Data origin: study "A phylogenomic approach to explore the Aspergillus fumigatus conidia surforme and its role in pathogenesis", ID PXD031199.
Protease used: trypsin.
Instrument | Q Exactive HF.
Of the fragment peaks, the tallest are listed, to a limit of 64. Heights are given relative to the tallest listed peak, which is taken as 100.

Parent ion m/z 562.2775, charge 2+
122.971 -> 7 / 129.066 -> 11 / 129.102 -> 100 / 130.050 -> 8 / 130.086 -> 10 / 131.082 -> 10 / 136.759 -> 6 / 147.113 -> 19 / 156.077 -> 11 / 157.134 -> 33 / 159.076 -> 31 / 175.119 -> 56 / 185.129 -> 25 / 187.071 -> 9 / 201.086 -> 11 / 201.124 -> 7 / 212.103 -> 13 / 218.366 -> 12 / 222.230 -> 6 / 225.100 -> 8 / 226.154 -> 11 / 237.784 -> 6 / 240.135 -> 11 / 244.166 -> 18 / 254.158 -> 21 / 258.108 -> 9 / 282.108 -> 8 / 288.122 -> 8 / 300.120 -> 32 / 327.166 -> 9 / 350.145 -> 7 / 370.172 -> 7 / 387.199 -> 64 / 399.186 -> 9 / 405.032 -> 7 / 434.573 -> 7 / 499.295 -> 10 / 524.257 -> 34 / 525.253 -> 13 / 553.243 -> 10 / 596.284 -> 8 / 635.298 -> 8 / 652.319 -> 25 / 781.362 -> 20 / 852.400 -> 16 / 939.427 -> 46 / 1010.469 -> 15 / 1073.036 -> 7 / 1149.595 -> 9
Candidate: LASAEQHPDR
Assignment confidence: near certain
Could also be: nothing close
Monoisotopic mass: 1122.5418 Da
Mass error: -1.2 ppm
Cleavages seen: 8 of 9
Precursor neutral mass: 1122.540 Da
Assignments: y1 = 175.119, y3 = 387.199, y4 = 524.257, y5 = 652.319, y6 = 781.362, y7 = 852.400, y8 = 939.427, y9 = 1010.469, b2 = 185.129, y3-NH3 = 370.172, y5-NH3 = 635.298, a2 = 157.134, a3 = 244.166, internal AS-CO = 131.082, internal AS = 159.076, internal AE = 201.086, internal EQ = 258.108, internal SAE = 288.122, internal HPD = 350.145